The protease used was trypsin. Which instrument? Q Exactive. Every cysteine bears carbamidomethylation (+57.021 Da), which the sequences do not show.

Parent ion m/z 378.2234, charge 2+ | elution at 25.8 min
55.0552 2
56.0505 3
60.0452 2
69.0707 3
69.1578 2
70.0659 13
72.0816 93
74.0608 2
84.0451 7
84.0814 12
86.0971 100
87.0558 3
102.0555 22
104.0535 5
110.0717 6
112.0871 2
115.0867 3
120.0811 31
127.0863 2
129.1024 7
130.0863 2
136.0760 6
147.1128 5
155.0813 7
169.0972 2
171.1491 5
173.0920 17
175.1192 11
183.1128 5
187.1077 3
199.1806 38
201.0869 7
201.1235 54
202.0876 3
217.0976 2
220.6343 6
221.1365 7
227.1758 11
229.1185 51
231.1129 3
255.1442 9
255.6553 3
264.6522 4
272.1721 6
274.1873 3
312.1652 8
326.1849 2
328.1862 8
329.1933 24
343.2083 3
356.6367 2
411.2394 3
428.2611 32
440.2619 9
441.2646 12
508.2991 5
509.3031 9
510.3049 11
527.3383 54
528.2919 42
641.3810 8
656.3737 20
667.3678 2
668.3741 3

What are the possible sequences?
VEVVGPR
Reliability: very strong

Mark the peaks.
175.1192: y1; 272.1721: y2; 329.1933: y3; 428.2611: y4; 656.3737: y6; 229.1185: b2; 328.1862: b3; 255.1442: y2-17; 312.1652: y3-17; 411.2394: y4-17; 510.3049: y5-17; 255.6553: y5-17(2+); 201.1235: a2; 127.0863: GP-28 internal; 155.0813: GP internal; 70.0659: imm. P; 72.0816: imm. V; 84.0451: imm. E-18; 102.0555: imm. E; 112.0871: imm. R-17

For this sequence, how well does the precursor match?
Since the calculated m/z is 378.2241, the error works out to -2.0 ppm.